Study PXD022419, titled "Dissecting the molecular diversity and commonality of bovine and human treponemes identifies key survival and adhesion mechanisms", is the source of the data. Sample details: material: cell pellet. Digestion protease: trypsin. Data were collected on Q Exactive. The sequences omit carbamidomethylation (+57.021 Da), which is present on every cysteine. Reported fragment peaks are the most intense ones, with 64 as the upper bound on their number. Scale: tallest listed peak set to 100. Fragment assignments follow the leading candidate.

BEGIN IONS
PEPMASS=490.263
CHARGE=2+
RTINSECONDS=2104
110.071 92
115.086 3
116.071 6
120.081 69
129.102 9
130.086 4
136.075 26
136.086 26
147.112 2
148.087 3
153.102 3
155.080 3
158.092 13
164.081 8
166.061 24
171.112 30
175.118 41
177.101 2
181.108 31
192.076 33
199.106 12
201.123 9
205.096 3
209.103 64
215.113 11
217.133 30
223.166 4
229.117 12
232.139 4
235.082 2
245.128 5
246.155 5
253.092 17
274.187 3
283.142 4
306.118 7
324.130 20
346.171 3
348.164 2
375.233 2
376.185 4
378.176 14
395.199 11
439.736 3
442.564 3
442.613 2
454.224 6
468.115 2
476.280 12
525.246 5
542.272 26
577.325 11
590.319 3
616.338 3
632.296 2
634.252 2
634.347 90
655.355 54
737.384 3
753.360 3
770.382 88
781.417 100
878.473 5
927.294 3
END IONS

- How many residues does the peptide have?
  Residue count: 9.

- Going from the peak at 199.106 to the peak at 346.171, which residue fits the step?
  gap=147.065; residue=phenylalanine (F); residue mass=147.068

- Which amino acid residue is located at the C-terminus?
  The residue is arginine (R).

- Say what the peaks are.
  781.42 → y7
634.35 → y6
120.08 → immonium F
175.12 → y1
171.11 → a2
158.09 → y1-NH3
476.28 → y4
199.11 → b2
577.33 → y5
878.47 → y8
616.34 → y6-H2O
274.19 → y2
439.74 → y8++
346.17 → b3
375.23 → y3

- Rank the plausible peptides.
  TPFGTTTVR
Reliability: secure, 99%
Further peaks fit a co-eluting peptide: AHDLFYGR (2+, m/z 489.74): b2 209.10, y2 232.14, b3 324.13, y3 395.20, y4 542.27, y5 655.36, y6 770.38